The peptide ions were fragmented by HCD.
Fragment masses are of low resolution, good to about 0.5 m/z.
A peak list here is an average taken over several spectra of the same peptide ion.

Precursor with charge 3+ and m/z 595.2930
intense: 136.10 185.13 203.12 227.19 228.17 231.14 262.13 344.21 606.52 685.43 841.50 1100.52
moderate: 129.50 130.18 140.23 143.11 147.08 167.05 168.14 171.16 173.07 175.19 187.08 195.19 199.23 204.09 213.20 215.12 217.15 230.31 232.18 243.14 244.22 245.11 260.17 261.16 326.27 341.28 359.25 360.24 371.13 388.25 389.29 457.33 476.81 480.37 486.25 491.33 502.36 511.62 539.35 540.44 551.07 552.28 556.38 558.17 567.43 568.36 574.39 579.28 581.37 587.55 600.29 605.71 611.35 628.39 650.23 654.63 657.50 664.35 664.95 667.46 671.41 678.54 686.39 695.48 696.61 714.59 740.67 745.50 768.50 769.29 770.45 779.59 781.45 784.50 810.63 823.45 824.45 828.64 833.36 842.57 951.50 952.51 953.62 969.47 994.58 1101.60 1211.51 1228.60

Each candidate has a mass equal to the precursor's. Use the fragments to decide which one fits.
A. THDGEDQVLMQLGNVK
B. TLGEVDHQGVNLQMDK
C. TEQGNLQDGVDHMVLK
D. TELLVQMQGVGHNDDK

D

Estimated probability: 99%
Interpreted peaks: y1 147.08, y2 262.13, y4 491.33, y5 628.39, y6 685.43, y7 784.50, y8 841.50, y9 969.47, y10 1100.52, y11 1228.60, y12²⁺ 664.35, b2 231.14, b3 344.21, b4 457.33, b5 556.38, a2 203.12, y6 iso1 686.39, y8 iso1 842.57, y10 iso1 1101.60